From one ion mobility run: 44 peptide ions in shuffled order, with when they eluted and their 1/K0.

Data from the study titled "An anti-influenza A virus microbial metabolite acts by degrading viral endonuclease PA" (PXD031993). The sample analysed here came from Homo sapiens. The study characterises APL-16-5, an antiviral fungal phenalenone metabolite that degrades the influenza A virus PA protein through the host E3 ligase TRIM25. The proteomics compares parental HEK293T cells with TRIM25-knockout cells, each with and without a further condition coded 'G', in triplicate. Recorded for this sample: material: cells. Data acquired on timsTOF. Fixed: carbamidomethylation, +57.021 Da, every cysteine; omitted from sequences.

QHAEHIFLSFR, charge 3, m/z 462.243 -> 1/K0 0.839, RT 37.6 min
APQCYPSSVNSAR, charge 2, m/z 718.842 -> 1/K0 0.971, RT 15.5 min
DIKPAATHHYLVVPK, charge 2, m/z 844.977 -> 1/K0 1.099, RT 24.3 min
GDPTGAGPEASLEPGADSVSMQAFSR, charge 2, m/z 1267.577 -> 1/K0 1.297, RT 58.2 min
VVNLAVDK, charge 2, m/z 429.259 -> 1/K0 0.790, RT 23.1 min
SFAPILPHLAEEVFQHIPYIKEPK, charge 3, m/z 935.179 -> 1/K0 1.109, RT 86.3 min
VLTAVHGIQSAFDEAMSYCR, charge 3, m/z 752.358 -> 1/K0 0.930, RT 71.2 min
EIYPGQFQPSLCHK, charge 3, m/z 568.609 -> 1/K0 0.876, RT 41.6 min
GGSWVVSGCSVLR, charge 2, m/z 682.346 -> 1/K0 0.987, RT 49.9 min
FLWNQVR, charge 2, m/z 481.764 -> 1/K0 0.833, RT 49.6 min
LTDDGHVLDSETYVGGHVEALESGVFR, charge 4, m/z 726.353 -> 1/K0 1.001, RT 64.9 min
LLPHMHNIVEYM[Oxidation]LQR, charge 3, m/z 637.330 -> 1/K0 0.857, RT 44.7 min
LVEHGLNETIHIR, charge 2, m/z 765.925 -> 1/K0 1.083, RT 29.3 min
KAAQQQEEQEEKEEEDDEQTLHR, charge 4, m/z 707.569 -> 1/K0 0.952, RT 9.7 min
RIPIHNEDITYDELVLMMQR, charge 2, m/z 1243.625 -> 1/K0 1.341, RT 69.7 min
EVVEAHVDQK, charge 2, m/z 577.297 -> 1/K0 0.917, RT 9.1 min
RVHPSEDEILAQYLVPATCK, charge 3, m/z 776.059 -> 1/K0 0.937, RT 57.0 min
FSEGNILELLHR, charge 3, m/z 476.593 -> 1/K0 0.784, RT 69.7 min
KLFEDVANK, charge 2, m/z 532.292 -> 1/K0 0.870, RT 20.3 min
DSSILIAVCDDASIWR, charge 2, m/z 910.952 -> 1/K0 1.134, RT 82.5 min
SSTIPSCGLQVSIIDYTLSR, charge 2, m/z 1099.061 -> 1/K0 1.247, RT 79.8 min
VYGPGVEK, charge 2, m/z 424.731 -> 1/K0 0.786, RT 12.9 min
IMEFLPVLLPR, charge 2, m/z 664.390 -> 1/K0 0.960, RT 86.6 min
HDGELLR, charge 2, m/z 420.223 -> 1/K0 0.816, RT 11.0 min
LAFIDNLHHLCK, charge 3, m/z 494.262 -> 1/K0 0.813, RT 45.6 min
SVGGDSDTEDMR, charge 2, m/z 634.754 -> 1/K0 0.916, RT 10.2 min
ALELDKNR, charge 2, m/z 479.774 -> 1/K0 0.848, RT 11.0 min
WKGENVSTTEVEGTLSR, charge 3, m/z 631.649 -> 1/K0 0.850, RT 34.5 min
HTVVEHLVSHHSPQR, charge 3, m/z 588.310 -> 1/K0 0.847, RT 8.7 min
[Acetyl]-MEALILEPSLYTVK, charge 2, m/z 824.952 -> 1/K0 1.150, RT 89.9 min
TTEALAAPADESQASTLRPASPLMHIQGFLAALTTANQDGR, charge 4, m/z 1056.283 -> 1/K0 1.082, RT 88.5 min
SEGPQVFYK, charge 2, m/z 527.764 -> 1/K0 0.849, RT 29.7 min
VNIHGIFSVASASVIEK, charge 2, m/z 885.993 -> 1/K0 1.155, RT 63.9 min
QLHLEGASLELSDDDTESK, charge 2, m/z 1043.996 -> 1/K0 1.197, RT 45.2 min
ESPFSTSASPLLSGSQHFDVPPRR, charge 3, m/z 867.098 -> 1/K0 0.997, RT 55.7 min
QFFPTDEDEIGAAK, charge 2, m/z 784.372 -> 1/K0 1.059, RT 48.6 min
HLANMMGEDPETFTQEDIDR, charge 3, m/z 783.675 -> 1/K0 0.919, RT 50.1 min
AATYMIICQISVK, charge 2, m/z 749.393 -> 1/K0 1.032, RT 64.3 min
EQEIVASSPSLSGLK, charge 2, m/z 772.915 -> 1/K0 1.044, RT 44.4 min
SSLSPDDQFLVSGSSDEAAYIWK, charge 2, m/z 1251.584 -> 1/K0 1.338, RT 76.0 min
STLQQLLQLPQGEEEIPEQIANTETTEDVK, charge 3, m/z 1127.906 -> 1/K0 1.144, RT 81.8 min
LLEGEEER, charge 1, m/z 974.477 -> 1/K0 1.127, RT 13.1 min
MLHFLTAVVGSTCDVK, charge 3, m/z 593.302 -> 1/K0 0.909, RT 61.5 min
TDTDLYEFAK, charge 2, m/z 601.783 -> 1/K0 0.923, RT 42.9 min